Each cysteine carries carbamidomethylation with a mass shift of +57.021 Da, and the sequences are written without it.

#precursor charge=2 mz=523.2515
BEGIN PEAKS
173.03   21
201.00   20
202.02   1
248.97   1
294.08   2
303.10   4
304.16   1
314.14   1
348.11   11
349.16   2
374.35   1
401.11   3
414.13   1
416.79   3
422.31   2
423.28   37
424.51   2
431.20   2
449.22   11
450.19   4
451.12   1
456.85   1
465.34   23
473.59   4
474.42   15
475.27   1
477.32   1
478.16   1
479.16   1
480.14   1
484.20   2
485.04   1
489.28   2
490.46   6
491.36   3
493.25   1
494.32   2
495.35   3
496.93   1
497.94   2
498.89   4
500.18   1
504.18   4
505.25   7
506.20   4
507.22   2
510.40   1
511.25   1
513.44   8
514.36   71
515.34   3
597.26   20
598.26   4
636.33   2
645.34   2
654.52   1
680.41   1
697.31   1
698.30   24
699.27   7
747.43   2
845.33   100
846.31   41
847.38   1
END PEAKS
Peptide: SIFTPVSS[+79.9663]K (75%) / SIFTPVS[+79.9663]SK (20%)
Same sequence; the site is what is uncertain.
Organism: Mus musculus
Peak identities (first sequence): 401.11 is y3, 597.26 is y5, 698.30 is y6, 845.33 is y7, 423.28 is y7++, 201.00 is b2, 348.11 is b3, 449.22 is b4, 303.10 is y3-H3PO4, 747.43 is y7-H3PO4, 431.20 is b4-H2O, 173.03 is a2, 474.42 is prec-H3PO4++, 514.36 is prec-H2O++, 450.19 is b4 iso1, 598.26 is y5 iso1, 699.27 is y6 iso1, 846.31 is y7 iso1

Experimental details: Sample species: Mus musculus. Proteins were proteolysed with trypsin. These are CID spectra acquired on LTQ Orbitrap Elite. Fragment masses are of low resolution, good to about 0.5 m/z.